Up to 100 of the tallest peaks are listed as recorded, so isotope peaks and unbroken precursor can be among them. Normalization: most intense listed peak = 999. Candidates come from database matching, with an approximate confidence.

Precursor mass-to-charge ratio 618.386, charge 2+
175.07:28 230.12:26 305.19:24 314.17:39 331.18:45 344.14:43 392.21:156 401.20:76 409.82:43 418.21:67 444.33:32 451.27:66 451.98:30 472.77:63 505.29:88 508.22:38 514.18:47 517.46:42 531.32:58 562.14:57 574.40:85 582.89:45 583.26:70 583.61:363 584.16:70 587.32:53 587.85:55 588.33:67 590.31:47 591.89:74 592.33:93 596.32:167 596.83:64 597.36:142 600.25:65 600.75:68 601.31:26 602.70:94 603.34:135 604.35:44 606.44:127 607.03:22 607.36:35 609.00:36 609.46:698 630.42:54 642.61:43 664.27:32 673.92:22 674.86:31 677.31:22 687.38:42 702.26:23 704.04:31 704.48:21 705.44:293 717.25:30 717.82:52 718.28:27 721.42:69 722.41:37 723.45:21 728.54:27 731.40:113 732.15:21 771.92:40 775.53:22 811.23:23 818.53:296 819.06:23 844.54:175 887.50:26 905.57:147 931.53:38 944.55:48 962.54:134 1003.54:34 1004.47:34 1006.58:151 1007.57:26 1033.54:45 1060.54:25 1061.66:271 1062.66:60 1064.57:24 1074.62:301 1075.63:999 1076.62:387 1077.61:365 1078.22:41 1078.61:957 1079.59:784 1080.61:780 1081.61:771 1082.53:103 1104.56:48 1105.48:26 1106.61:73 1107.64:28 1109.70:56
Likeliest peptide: [+304.2071]-SLTVISGVR
Match confidence: likely
Also possible: [+304.2071]-SITVISGVR, long shot
Leucine and isoleucine cannot be told apart here.
Neutral mass: 1234.757 Da
Assigned peaks for the first candidate:
175.07: y1
331.18: y3
418.21: y4
531.32: y5
630.42: y6
731.40: y7
844.54: y8
392.21: b1
505.29: b2
606.44: b3
705.44: b4
818.53: b5
905.57: b6
962.54: b7
1061.66: b8
314.17: y3-NH3
401.20: y4-NH3
588.33: b3-H2O
687.38: b4-H2O
887.50: b6-H2O
944.55: b7-H2O
609.46: p-H2O²⁺
1062.66: b8+i

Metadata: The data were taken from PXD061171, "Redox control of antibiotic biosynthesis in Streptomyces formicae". Organism(s): Streptomyces formicae. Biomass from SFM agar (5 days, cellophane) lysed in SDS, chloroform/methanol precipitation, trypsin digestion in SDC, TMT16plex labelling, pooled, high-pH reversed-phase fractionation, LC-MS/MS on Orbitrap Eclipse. Conditions of this sample: material: whole-cell biomass; medium: SFM agar; time: 5 days growth. Digestion of the proteins employed trypsin. The measurements used Orbitrap Eclipse as the mass spectrometer and CID for fragmentation. Fragment tolerance: 0.5 m/z.